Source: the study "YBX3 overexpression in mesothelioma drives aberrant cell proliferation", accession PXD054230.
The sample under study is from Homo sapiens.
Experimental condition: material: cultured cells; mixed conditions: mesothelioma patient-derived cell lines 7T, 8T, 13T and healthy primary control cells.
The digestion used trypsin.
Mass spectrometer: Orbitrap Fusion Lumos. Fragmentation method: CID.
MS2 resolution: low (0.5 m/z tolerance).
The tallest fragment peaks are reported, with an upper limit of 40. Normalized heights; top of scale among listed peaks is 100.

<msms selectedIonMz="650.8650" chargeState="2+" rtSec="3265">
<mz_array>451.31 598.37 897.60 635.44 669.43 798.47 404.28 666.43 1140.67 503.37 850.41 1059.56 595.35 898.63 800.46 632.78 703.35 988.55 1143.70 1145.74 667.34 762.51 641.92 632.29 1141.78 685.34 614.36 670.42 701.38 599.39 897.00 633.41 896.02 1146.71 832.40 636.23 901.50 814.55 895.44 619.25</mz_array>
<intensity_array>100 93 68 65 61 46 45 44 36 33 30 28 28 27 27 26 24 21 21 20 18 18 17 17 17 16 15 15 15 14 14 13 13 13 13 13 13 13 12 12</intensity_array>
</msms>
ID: IQASTMAFK(+304.21)
How sure: 0.99
Modified residues: a TMTpro tag on K9
Chemical formula: C52[13C]7H98N12[15N]2O16S
Calculated mass: 1299.7181 Da
Precursor mass error: -2.1 ppm
Bond coverage: 7 of 8
Observed mass: 1299.715 Da
Matched peaks: y1 = 451.31, y2 = 598.37, y3 = 669.43, b8 = 850.41, y7 = 1059.56, y4 = 800.46, b7 = 703.35, y6 = 988.55, precursor-H2O^2+ = 641.92, b6 = 632.29, b7-H2O = 685.34, b6-H2O = 614.36, y3 isotope = 670.42, y2 isotope = 599.39, b8-H2O = 832.40, y5 = 901.50